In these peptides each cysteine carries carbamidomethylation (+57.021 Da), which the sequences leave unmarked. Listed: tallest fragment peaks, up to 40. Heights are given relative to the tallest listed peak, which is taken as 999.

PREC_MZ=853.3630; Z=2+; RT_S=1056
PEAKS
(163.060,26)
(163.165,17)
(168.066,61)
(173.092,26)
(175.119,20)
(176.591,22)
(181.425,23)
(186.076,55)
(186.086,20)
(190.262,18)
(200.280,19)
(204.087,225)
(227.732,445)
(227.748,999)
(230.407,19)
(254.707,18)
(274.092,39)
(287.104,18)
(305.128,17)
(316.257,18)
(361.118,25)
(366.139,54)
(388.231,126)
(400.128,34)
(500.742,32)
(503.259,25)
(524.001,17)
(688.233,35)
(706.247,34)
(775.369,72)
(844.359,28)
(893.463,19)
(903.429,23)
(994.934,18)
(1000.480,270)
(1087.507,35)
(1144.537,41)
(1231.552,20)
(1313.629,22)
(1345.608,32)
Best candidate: EACGGSGSPGAGGGTN[+0.9840]GGVR [secure]
Elemental formula: C64H104N24O29S
Monoisotopic mass: 1704.7122 Da
Mass error: -0.4 ppm
Backbone bonds with an ion: 9 of 19
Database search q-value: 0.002
Observed mass: 1704.711 Da
Fragment annotation: 1000.480 = y12, 388.231 = y4, 775.369 = y9, 1144.537 = y14, 1087.507 = y13, 688.233 = b8-H2O, 400.128 = b4-H2O, 706.247 = b8, 500.742 = y12^2+, 1345.608 = y17, 844.359 = parent-H2O^2+, 173.092 = a2, 361.118 = b3, 503.259 = y5, 903.429 = y11, 175.119 = y1, 186.086 = internal-GAG

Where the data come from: Proteolytic enzyme: trypsin. The technique used to fragment the peptides was HCD.